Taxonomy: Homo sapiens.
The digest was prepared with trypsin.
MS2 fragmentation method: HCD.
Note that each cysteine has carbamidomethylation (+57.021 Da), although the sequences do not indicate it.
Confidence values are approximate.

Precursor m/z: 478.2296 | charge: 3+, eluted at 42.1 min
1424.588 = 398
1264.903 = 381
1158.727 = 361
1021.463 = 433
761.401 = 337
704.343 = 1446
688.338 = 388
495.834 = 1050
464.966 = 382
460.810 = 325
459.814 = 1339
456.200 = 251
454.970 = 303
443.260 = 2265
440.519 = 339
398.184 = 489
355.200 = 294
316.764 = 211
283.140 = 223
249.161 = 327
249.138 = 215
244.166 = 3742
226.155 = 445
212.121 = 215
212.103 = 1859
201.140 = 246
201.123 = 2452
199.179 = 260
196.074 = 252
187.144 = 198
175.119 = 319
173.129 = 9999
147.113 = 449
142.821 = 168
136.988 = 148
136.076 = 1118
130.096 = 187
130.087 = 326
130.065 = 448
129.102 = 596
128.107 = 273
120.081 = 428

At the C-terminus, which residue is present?
Lysine (K).

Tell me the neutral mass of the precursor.
1431.667 Da, from (m/z − 1.00728) × 3.

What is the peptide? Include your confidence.
SLPNWMNM(ox)AQPK
Probability: 85%
Runners-up: SLPNWM(ox)NMAQPK, probability 10%

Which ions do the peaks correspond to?
a2 at 173.129, y2 at 244.166, b2 at 201.123, y4 at 443.260, PN internal at 212.103, y6 at 704.343, y1-H2O at 129.102, PNW internal at 398.184, y1 at 147.113, y2-H2O at 226.155, y8 at 1021.463, y1-NH3 at 130.087, y3-NH3 at 355.200

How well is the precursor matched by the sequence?
Using the theoretical m/z of 478.2286, one obtains an error of +2.1 ppm.

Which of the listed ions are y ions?
y1, y2, y4, y6 and y8.

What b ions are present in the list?
b2.

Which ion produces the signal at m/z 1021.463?
m/z 1021.463 is identified as y8, representing the last 8 residues (WMNMAQPK), charge 1+.